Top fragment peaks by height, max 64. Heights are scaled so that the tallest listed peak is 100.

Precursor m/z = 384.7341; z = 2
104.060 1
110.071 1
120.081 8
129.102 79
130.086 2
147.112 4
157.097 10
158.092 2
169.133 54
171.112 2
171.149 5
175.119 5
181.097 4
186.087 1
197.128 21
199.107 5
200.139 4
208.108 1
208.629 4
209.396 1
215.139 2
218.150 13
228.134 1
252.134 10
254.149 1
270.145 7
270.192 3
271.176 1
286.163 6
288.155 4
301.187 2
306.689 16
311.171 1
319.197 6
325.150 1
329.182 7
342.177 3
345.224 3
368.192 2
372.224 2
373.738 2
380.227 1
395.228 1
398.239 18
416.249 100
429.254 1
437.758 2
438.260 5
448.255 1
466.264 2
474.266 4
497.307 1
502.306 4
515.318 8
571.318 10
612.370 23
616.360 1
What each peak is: {"a2": 129.102, "y1-NH3": 130.086, "y1": 147.112, "b2": 157.097, "internal-VP-CO": 169.133, "internal-PT-CO": 171.112, "internal-PT-H2O": 181.097, "internal-VP": 197.128, "internal-PT": 199.107, "y2-H2O": 200.139, "y4²⁺": 208.629, "y2": 218.150, "internal-PTA-H2O": 252.134, "b3": 254.149, "internal-PTA": 270.145, "y3-H2O": 301.187, "y6²⁺": 306.689, "y3": 319.197, "internal-PVPT": 395.228, "y4-H2O": 398.239, "y4": 416.249, "internal-PVPTA": 466.264, "y5-H2O": 497.307, "y5": 515.318, "y6": 612.370}
Peptide call: GVPVPTAK
Probability: 99%
Modified residues: none; Chemical formula: C35H61N9O10; Theoretical neutral mass: 767.4541 Da; Error: -0.6 ppm; Backbone bonds with an ion: 6 of 7; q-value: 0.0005; Protein match: Titin (TTN, Q8WZ42); Residues: 18463-18470; Species: Homo sapiens; Residues whose order the peaks leave open: G1-V2

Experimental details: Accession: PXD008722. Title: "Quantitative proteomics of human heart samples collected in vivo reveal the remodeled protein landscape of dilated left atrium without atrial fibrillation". The sample was taken from Homo sapiens. The sample was digested using trypsin. MS/MS on Q Exactive, fragmentation by HCD.